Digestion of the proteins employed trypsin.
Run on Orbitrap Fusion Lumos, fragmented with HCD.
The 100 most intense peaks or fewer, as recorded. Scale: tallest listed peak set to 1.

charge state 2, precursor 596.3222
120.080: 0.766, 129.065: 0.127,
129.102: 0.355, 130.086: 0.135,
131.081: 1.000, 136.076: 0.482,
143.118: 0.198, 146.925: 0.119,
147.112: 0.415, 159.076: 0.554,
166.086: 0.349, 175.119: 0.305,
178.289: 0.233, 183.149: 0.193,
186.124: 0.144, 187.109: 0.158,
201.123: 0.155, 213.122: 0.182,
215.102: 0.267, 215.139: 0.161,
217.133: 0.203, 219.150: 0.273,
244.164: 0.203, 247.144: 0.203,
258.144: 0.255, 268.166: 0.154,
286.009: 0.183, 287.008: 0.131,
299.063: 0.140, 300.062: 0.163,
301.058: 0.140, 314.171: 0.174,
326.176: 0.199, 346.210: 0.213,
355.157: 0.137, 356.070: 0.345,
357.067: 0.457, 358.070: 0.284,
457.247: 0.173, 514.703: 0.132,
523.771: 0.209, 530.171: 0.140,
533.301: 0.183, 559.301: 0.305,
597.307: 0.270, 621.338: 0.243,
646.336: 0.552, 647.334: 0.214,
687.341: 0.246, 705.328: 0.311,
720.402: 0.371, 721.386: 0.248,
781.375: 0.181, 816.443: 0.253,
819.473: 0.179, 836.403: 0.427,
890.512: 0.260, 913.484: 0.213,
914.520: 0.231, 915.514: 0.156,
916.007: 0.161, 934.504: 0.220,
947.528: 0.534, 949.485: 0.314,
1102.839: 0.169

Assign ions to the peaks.
147.112 → y1 +K
346.210 → y3 +AQ
621.338 → y5 +FQ
720.402 → y6 +V
819.473 → y7 +V
934.504 → y8 +D
159.076 → b2 +SA
258.144 → b3 +V
129.102 → y1-18
130.086 → y1-17
457.247 → y4-17
355.157 → b4-18
131.081 → a2
314.171 → int(VDV)
120.080 → F immonium

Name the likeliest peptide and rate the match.
SAVDVVFQAQK
Conf.: 99%